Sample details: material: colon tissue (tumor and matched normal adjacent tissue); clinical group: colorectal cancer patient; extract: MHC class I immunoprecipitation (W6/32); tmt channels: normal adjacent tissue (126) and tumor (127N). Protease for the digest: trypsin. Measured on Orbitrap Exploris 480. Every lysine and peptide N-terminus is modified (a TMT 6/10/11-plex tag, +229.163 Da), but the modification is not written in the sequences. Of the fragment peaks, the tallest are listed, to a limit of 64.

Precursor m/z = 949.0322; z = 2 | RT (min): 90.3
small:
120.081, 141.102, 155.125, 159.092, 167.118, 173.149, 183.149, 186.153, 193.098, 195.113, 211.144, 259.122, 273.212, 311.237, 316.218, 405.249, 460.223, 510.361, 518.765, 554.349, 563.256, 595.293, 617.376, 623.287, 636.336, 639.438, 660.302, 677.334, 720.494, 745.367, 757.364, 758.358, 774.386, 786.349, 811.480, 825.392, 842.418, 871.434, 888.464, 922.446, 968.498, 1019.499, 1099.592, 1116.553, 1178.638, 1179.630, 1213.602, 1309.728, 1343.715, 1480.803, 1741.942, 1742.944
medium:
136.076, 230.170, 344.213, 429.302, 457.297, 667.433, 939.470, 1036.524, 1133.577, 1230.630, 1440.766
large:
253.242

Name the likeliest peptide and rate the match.
NLPLPPPPPPRGGDLM - 99%

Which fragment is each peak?
167.118 -> internal-PP-CO, 183.149 -> internal-LP-CO, 195.113 -> internal-PP, 211.144 -> internal-LP, 230.170 -> intact tag, 316.218 -> a1, 344.213 -> b1, 405.249 -> internal-PLPP, 429.302 -> a2, 457.297 -> b2, 518.765 -> y10++, 554.349 -> b3, 639.438 -> a4, 667.433 -> b4, 745.367 -> y7, 825.392 -> y8-NH3, 842.418 -> y8, 922.446 -> y9-NH3, 939.470 -> y9, 1019.499 -> y10-NH3, 1036.524 -> y10, 1116.553 -> y11-NH3, 1133.577 -> y11, 1213.602 -> y12-NH3, 1230.630 -> y12, 1343.715 -> y13, 1440.766 -> y14

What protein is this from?
Heterogeneous nuclear ribonucleoprotein K (HNRNPK, P61978), residues 306 to 321.

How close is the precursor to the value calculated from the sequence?
Compared with the calculated m/z (949.0320), the error amounts to +0.2 ppm.

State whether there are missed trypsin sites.
It contains 1, located after R11.